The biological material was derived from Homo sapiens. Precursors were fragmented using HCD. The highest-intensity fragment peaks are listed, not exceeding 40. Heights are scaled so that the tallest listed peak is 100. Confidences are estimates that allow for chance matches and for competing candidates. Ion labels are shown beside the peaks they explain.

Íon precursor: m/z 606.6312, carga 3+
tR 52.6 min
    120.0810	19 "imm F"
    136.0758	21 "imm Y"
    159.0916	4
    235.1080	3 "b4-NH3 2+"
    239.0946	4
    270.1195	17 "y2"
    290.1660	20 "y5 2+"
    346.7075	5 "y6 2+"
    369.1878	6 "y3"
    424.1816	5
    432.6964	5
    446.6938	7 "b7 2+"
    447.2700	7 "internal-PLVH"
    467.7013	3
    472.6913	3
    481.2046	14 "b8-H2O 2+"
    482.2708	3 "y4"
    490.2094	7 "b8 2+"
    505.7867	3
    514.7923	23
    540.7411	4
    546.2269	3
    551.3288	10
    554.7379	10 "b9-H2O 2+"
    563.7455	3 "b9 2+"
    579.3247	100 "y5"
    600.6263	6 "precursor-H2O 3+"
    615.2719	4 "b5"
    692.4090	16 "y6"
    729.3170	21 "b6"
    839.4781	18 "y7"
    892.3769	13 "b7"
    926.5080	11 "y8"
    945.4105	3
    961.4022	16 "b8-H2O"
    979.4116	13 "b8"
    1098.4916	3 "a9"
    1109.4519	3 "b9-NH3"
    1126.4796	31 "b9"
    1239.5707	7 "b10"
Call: AREEENYSFLPLVHN
Chance of being right: 99%
PTMs: none | Elemental formula: C81H120N22O26 | Theoretical neutral mass: 1816.8744 Da | Mass error: -1.5 ppm | Intensity explained: 85% | Backbone bonds with an ion: 9 of 14 | Protein: Mediator of RNA polymerase II transcription subunit 9 (MED9, Q9NWA0) | Species: Homo sapiens | Neutral mass: 1816.872 Da | Residues whose order the peaks leave open: A1-E5, H14-N15